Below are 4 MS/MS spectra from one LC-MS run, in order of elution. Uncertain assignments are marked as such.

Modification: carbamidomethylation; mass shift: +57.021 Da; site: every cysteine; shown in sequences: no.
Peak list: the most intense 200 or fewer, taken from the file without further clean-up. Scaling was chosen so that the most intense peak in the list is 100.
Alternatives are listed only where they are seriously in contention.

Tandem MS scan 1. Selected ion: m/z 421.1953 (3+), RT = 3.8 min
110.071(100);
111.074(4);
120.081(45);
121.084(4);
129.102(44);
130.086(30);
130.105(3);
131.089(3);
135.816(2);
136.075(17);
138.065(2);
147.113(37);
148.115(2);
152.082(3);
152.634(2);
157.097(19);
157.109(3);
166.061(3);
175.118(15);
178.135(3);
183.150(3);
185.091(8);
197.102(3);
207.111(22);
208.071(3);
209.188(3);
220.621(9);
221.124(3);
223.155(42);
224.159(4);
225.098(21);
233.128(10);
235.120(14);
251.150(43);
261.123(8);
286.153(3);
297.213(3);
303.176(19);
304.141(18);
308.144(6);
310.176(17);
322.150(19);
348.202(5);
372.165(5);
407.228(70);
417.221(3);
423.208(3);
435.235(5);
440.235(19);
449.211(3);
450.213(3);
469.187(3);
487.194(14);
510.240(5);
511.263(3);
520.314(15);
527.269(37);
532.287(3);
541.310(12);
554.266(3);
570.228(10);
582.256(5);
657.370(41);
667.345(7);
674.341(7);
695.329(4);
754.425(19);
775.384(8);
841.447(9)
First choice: not identified

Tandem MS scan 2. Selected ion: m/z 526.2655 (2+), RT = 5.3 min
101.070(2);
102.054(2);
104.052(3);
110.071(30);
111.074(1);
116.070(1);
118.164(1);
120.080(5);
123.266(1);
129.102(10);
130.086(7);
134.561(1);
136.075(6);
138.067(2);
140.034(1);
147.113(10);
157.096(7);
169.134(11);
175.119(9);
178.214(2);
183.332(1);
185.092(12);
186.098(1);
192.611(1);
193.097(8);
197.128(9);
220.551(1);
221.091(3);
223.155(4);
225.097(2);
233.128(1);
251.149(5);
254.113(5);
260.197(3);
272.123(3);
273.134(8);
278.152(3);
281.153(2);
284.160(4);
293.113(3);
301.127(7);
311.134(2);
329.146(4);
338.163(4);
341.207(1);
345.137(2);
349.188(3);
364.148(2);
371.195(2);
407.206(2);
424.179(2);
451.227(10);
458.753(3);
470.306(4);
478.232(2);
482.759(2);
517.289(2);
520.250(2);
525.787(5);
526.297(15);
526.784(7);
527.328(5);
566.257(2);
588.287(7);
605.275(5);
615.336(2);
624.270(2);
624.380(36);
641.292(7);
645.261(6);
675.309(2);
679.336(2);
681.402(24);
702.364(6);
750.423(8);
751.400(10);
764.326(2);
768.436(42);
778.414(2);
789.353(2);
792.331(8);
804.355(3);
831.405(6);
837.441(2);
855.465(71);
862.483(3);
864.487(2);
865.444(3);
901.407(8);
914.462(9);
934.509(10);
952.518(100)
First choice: HYSEQFLK (55%) / something unlisted (45%)
Ion assignments: 101.070 (immonium Q), 102.054 (immonium E), 110.071 (immonium H), 111.074 (immonium H isotope), 120.080 (immonium F), 129.102 (y1-H2O), 130.086 (y1-NH3), 136.075 (immonium Y), 147.113 (y1), 260.197 (y2), 273.134 (a2), 301.127 (b2), 645.261 (b5), 751.400 (y6), 792.331 (b6), 914.462 (y7)

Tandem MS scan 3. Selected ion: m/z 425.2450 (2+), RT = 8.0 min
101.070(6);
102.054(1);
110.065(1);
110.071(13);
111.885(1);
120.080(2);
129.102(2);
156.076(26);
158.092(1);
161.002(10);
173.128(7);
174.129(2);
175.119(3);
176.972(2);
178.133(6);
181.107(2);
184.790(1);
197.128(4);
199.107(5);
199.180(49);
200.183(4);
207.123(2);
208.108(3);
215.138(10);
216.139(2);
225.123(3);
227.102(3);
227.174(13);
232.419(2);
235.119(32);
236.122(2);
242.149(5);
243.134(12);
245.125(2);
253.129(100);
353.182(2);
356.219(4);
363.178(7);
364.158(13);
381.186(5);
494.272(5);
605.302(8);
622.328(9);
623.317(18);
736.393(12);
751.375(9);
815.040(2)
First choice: none found

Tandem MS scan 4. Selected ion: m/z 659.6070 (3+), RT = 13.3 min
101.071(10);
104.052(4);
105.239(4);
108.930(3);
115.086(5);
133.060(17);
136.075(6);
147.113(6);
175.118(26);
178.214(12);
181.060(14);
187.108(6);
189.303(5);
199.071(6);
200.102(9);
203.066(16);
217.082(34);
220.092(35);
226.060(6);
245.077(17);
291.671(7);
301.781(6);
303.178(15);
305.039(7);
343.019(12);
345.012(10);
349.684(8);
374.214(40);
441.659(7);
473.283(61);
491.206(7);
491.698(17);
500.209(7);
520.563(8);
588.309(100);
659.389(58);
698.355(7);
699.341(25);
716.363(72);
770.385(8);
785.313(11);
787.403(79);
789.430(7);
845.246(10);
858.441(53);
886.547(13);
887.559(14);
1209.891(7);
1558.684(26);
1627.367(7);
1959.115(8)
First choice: no reliable match

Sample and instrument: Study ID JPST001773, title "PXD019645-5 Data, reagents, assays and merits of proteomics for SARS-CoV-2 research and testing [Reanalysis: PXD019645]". Proteolysis: trypsin. The data come from Orbitrap Fusion Lumos.